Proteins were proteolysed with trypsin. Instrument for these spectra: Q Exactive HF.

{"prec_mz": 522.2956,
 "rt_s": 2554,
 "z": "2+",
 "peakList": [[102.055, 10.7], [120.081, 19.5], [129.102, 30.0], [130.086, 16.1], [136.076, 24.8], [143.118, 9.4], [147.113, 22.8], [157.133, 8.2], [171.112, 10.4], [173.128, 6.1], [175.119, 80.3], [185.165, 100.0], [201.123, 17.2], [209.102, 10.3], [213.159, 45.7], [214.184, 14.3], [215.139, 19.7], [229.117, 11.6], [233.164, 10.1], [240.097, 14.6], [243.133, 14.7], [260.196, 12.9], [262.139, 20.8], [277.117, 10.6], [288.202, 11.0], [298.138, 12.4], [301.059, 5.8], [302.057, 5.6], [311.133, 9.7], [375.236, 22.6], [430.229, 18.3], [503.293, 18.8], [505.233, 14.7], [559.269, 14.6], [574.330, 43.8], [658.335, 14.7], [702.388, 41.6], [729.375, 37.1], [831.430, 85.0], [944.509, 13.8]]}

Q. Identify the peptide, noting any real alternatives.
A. VLEQAQSIR
Estimated confidence: 0.99

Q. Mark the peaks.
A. immonium E at 102.055 | internal SI-28 at 173.128 | y1 at 175.119 | a2 at 185.165 | internal SI at 201.123 | b2 at 213.159 | internal LE-28 at 215.139 | internal LE at 243.133 | y2 at 288.202 | y3 at 375.236 | y4 at 503.293 | y5 at 574.330 | y6 at 702.388 | y7 at 831.430 | y8 at 944.509

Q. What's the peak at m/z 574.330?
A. m/z 574.330 is identified as y5, representing the last 5 residues (AQSIR), charge 1+.

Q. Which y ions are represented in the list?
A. y1, y2, y3, y4, y5, y6, y7 and y8.

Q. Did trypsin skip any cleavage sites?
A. Zero missed sites.

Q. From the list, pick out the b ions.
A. b2.